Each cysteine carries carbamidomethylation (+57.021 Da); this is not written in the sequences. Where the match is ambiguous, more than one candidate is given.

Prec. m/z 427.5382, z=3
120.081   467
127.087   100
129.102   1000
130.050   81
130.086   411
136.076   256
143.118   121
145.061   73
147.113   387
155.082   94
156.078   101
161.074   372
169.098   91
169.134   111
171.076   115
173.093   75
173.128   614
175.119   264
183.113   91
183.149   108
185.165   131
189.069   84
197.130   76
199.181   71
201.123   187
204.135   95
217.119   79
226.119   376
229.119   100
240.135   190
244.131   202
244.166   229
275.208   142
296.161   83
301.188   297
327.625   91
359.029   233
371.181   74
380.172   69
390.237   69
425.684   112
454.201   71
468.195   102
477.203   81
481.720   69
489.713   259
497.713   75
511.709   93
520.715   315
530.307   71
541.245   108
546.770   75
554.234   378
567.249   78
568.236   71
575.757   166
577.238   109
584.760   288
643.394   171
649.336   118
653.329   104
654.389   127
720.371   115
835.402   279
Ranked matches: {"GMGSIDAMQDKK": "high, 99%"}
Modifications: none; Formula: C51H89N15O19S2; Precursor error: +2.1 ppm; Bonds covered: 7 of 11; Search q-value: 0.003; Observed mass: 1279.593 Da; Order taken from the database: G1-M2, G3-I5, M8-Q9
Assigned peaks:
y1-H2O: 129.102
y1-NH3: 130.086
y1: 147.113
a2: 161.074
y7: 835.402
y2: 275.208
y5: 649.336
y6: 720.371
b2: 189.069
y10²⁺: 546.770
y3: 390.237

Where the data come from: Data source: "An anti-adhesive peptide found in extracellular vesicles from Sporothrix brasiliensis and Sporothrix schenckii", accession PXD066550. The sample under study is from Sporothrix sp. For digestion, trypsin was used. For these measurements the instrument was Orbitrap Exploris 480 and fragmentation was done by HCD.